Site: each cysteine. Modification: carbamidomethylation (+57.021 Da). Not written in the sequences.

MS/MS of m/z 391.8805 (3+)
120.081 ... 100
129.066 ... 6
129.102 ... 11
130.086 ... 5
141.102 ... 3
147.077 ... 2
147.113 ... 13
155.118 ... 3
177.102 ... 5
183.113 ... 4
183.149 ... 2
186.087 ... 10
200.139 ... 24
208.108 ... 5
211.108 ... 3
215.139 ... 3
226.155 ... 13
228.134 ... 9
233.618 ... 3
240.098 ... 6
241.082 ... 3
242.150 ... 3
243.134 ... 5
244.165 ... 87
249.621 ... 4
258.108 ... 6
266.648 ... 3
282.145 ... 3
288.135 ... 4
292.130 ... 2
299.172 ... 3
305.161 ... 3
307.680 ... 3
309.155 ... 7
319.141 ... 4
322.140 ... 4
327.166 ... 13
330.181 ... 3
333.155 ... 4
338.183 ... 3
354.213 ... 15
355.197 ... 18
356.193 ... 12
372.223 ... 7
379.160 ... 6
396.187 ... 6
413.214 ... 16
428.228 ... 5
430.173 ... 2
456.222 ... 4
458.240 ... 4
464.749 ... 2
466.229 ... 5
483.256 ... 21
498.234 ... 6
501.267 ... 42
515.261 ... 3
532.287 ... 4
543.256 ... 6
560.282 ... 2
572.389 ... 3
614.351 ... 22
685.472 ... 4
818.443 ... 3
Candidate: NLQGFLEQPK (confident)
Elemental formula: C53H84N14O16; Monoisotopic mass: 1172.6190 Da; Matched intensity: 79%; Bonds covered: 8 of 9; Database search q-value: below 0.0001
Labelled peaks: 147.113 (y1), 244.165 (y2), 372.223 (y3), 501.267 (y4), 614.351 (y5), 307.680 (y5²⁺), 818.443 (y7), 228.134 (b2), 356.193 (b3), 413.214 (b4), 560.282 (b5), 129.102 (y1-H2O), 130.086 (y1-NH3), 226.155 (y2-H2O), 354.213 (y3-H2O), 355.197 (y3-NH3), 483.256 (y4-H2O), 464.749 (y8-H2O²⁺), 211.108 (b2-NH3), 338.183 (b3-H2O), 396.187 (b4-NH3), 543.256 (b5-NH3), 200.139 (a2), 532.287 (a5), 186.087 (internal QG), 215.139 (internal LE-CO), 240.098 (internal EQ-H2O), 242.150 (internal LQ), 243.134 (internal LE), 258.108 (internal EQ), 299.172 (internal LQG), 333.155 (internal QGF), 120.081 (immonium F)

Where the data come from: Protease: trypsin. Instrument = Orbitrap Exploris 480; fragmentation = HCD.